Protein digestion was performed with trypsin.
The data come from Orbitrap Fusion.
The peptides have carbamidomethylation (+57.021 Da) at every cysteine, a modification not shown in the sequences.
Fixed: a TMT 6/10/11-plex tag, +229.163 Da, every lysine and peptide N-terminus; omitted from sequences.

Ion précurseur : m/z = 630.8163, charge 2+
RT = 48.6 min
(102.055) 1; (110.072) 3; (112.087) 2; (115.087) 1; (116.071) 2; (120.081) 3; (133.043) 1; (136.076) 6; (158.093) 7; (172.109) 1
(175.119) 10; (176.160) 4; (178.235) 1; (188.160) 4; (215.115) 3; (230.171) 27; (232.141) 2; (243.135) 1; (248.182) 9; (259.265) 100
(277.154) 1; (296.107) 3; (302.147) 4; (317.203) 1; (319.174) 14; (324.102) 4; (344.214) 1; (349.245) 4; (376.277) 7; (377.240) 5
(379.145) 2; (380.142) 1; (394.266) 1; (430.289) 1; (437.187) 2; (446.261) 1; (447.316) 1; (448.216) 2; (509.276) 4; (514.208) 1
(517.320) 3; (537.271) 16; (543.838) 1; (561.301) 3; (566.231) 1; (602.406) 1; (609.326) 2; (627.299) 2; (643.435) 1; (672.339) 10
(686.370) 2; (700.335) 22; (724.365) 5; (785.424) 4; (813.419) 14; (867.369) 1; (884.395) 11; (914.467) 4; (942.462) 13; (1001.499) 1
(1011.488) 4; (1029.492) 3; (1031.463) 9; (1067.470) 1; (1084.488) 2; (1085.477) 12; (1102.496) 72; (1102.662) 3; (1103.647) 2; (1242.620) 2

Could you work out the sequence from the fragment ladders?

The 2+ precursor at m/z 630.8163 corresponds to a neutral mass of 1259.618 Da.

y ladder, read from the C-terminal end, beginning with water plus a proton (19.018):
y1 175.119: +156.101 = R
y2 232.141: +57.022 = G
y3 319.174: +87.033 = S
y4 448.216: +129.042 = E
y5 561.301: +113.085 = L/I
y6 724.365: +163.064 = Y
y7 884.395: +160.030 = C(+57.02)
MH+ exceeds the last y ion by 376.23, corresponding to F with the terminal +229.16

Beginning at a proton (1.007), read the b ions from the N-terminus:
b1 377.240: +376.233 = F with the terminal +229.16
b2 537.271: +160.031 = C(+57.02)
b3 700.335: +163.064 = Y
b4 813.419: +113.084 = L/I
b5 942.462: +129.043 = E
b6 1029.492: +87.030 = S
MH+ - H2O - last b ion: 213.12 = maybe G + R, or N + V; order not shown

The matching sequence is FCYLESGR, which has a calculated mass of 1259.617 Da. The masses do not tell L from I, so that choice is not read from the ladders.

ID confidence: 99%
Labelled peaks:
- imm. E, 102.06
- imm. R-NH3, 112.09
- imm. F, 120.08
- imm. C(cam), 133.04
- imm. Y, 136.08
- y_1-NH3+, 158.09
- y_1+, 175.12
- y_2-NH3+, 215.12
- tag ion, 230.17
- y_2+, 232.14
- y_3-NH3+, 302.15
- y_3+, 319.17
- a_1+, 349.25
- b_1+, 377.24
- internal CYL, 437.19
- y_4+, 448.22
- a_2+, 509.28
- b_2+, 537.27
- y_5+, 561.30
- internal CYLE, 566.23
- a_3+, 672.34
- b_3+, 700.34
- y_6+, 724.37
- a_4+, 785.42
- b_4+, 813.42
- y_7-NH3+, 867.37
- y_7+, 884.40
- a_5+, 914.47
- b_5+, 942.46
- a_6+, 1001.50
- b_6-H2O+, 1011.49
- b_6+, 1029.49